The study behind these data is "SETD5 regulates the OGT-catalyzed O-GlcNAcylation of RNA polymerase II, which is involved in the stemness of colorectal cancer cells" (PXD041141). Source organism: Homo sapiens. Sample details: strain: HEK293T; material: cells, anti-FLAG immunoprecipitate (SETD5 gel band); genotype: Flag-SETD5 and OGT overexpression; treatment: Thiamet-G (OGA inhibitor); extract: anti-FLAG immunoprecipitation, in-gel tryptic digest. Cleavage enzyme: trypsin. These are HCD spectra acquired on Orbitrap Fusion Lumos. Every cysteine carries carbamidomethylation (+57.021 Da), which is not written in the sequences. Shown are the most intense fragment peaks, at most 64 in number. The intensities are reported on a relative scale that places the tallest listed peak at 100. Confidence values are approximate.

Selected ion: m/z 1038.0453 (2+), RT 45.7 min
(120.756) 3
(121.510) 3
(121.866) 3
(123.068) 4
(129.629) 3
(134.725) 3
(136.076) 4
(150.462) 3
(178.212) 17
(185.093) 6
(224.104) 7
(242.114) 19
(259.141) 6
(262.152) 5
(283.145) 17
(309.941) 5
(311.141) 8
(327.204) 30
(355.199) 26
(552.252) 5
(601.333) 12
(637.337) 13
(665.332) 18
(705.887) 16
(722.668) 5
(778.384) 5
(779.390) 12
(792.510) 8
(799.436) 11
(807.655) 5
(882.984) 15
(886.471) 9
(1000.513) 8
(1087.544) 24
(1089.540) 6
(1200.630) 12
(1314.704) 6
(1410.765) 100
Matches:
- YFPSGIPLLSNSPTPLESR (secure, 99%)
Molecular formula: C95H147N23O29 | Calculated mass: 2074.0735 Da | Precursor mass error: +1.2 ppm | Matched intensity: 73% | Species: Homo sapiens | Measured neutral mass: 2074.076 Da
Matched peaks:
  1410.765 y13+
  355.199 int PSGI
  1087.544 y10+
  242.114 int PSG
  665.332 b6+
  283.145 a2+
  705.887 y13++
  882.984 y17++
  637.337 a6+
  1200.630 y11+
  601.333 y5+
  799.436 y7+
  886.471 y8+
  1000.513 y9+
  311.141 b2+
  224.104 int PSG-H2O
  185.093 int PS
  552.252 b5+
  262.152 y2+
  136.076 Imm-Y